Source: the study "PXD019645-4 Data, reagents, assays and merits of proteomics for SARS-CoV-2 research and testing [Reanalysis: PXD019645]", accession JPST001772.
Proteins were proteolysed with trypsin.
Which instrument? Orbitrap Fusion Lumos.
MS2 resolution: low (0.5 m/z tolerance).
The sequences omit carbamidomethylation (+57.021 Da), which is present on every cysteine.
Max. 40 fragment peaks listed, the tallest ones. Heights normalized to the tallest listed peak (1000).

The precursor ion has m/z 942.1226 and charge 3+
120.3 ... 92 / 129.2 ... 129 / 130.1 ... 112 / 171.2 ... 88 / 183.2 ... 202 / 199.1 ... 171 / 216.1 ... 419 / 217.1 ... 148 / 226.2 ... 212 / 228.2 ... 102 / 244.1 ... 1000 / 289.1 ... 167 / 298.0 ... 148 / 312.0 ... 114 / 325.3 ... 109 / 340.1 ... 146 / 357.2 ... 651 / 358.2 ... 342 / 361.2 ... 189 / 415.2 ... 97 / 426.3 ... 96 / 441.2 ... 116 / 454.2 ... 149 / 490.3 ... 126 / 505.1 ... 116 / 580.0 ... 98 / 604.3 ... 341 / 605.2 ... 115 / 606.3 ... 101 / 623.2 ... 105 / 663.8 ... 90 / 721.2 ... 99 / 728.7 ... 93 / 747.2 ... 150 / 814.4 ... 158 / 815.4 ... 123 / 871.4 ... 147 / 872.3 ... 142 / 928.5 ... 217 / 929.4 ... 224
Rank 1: NELFTDSECKEISEITGGPINETLK
ID confidence: 90%
Close rivals: none close
Chemical formula: C120H194N30O46S
Precursor mass error: -0.9 ppm
Backbone bonds with an ion: 8 of 24
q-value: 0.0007
Precursor neutral mass: 2823.346 Da
Order not fixed by the main ion series: N1-E2, F4-T16, P19-I20, T23-K25
What each peak is: 129.2 -> y1-H2O, 216.1 -> a2, 244.1 -> b2, 340.1 -> b3-NH3, 357.2 -> b3, 361.2 -> y3, 490.3 -> y4, 604.3 -> y5, 605.2 -> y5 isotope, 814.4 -> y7, 871.4 -> y8, 928.5 -> y9